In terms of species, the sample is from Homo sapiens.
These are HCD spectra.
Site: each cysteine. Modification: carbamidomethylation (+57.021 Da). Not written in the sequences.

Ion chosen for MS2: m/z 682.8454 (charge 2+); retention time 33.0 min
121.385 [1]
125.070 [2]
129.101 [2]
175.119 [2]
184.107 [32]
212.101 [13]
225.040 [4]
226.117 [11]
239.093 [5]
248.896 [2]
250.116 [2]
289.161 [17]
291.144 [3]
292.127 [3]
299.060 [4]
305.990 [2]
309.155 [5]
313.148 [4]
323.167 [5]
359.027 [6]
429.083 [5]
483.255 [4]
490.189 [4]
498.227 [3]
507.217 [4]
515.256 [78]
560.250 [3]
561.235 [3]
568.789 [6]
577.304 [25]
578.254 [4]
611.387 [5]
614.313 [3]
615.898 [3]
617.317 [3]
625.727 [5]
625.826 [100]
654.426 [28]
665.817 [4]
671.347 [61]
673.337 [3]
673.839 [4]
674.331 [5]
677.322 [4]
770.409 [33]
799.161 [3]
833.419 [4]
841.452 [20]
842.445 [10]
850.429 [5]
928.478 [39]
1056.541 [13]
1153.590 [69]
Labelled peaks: 175.12 = y(1) +R, 289.16 = y(2) +N, 515.26 = y(4) +PE, 671.35 = y(6) +GV, 770.41 = y(7) +V, 841.45 = y(8) +A, 928.48 = y(9) +S, 1056.54 = y(10) +Q, 1153.59 = y(11) +P, 577.30 = y(11)²⁺, 625.83 = y(12)²⁺ +P, 212.10 = b(2) +NP, 309.16 = b(3) +P, 850.43 = b(9), 498.23 = y(4)-NH3, 568.79 = y(11)-NH3²⁺, 617.32 = y(12)-NH3²⁺, 291.14 = b(3)-H2O, 292.13 = b(3)-NH3, 507.22 = b(5)-NH3, 578.25 = b(6)-NH3, 677.32 = b(7)-NH3, 833.42 = b(9)-NH3, 184.11 = a(2), 673.84 = precursor-H2O²⁺, 674.33 = precursor-NH3²⁺, 226.12 = internal PQ, 313.15 = internal PQS, 483.26 = internal PQSAV
Sequence: NPPQSAVGVPENR [0.99]
Modifications: none
Formula: C57H93N19O20
Calculated monoisotopic mass: 1363.6844 Da
Error: -6.0 ppm
From protein: Checkpoint protein HUS1B (HUS1B, Q8NHY5)
Taxon: Homo sapiens
Observed mass: 1363.676 Da
Order taken from the database: G8-V9, P10-E11